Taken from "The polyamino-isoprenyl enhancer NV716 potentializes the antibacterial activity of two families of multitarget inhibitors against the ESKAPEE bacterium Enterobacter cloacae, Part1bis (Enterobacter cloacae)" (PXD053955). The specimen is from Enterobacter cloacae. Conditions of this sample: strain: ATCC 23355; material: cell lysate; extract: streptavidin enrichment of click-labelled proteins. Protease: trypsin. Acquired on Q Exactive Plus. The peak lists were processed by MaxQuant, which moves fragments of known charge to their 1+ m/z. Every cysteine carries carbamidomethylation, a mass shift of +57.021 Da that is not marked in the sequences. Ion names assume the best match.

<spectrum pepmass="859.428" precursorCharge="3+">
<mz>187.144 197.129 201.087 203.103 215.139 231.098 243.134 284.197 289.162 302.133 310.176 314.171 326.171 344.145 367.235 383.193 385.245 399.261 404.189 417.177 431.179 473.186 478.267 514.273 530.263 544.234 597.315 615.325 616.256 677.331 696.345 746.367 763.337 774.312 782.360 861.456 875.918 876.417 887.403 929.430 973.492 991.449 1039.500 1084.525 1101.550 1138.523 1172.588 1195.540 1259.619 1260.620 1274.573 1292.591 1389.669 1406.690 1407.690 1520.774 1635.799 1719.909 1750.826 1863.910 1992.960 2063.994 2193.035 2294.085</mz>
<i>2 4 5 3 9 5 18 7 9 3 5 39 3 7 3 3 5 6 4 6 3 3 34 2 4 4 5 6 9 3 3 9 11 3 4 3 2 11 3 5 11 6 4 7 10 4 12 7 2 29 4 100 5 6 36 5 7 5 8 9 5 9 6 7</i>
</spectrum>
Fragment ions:
* 310.176 = y2 +YK
* 478.267 = y4 +PA
* 615.325 = y5 +H
* 746.367 = y6 +M
* 973.492 = y8 +NL
* 1101.550 = y9 +Q
* 1172.588 = y10 +A
* 1259.619 = y11 +S
* 1406.690 = y12 +F
* 284.197 = b3 +GLL
* 385.245 = b4 +T
* 1084.525 = y9-NH3
* 1389.669 = y12-NH3
* 1138.523 = y20-NH3++
* 367.235 = b4-H2O
* 1039.500 = b10-H2O
* 302.133 = int TEA
* 314.171 = int AEL
* 344.145 = int LDD
* 431.179 = int TEAE
* 473.186 = int ELDD
Best match: GLLTEAELDDIFSAQNLMHPAYK
Certainty: 99%
Close rivals: none in contention
Modifications: none
Calculated mass: 2575.2628 Da
Intensity explained: 32%
Backbone bonds with an ion: 11 of 22
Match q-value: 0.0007
Neutral mass: 2575.262 Da
Order not shown by the fragments: G1-L3, E5-I11, N16-L17, P20-A21, Y22-K23